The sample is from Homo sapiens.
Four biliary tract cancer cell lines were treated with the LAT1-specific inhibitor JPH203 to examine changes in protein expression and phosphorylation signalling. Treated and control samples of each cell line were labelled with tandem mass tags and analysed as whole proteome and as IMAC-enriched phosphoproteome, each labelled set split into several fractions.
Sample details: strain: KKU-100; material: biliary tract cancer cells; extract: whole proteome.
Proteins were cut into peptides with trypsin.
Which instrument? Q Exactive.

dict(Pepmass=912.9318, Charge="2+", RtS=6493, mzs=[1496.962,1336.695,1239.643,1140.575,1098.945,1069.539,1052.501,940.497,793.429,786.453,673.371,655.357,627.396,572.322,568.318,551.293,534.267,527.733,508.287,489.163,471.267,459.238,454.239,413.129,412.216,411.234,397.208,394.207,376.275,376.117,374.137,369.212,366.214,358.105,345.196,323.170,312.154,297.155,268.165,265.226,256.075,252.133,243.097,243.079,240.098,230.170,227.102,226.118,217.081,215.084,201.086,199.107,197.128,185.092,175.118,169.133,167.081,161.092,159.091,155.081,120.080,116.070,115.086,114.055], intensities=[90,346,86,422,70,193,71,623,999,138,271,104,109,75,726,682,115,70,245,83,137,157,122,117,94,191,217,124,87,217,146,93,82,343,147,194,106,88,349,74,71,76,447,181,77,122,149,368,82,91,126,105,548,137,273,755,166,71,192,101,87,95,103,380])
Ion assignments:
175.118: y1
471.267: y5
568.318: y6
793.429: y8
940.497: y9
1069.539: y10
1140.575: y11
1239.643: y12
1336.695: y13
114.055: b1
243.097: b2
374.137: b3
489.163: b4
454.239: y5-NH3
551.293: y6-NH3
155.081: int. PG
169.133: int. PV-CO
197.128: int. PV
201.086: int. AE
226.118: int. PQ
252.133: int. PPG
268.165: int. PVA
297.155: int. PGAA
312.154: int. DPV
323.170: int. PQP
358.105: int. EMD-H2O
376.117: int. EMD
394.207: int. PPGAA
397.208: int. PVAE
120.080: Imm-F
Matches:
* [+42.0106]-AEMDPVAEFPQPPGAAR (prob. 99%)
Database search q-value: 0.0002; Protein: Phosphopantothenate--cysteine ligase (PPCS, Q9HAB8); Measured neutral mass: 1823.849 Da; Order not fixed by the main ion series: P10-Q11, P13-A16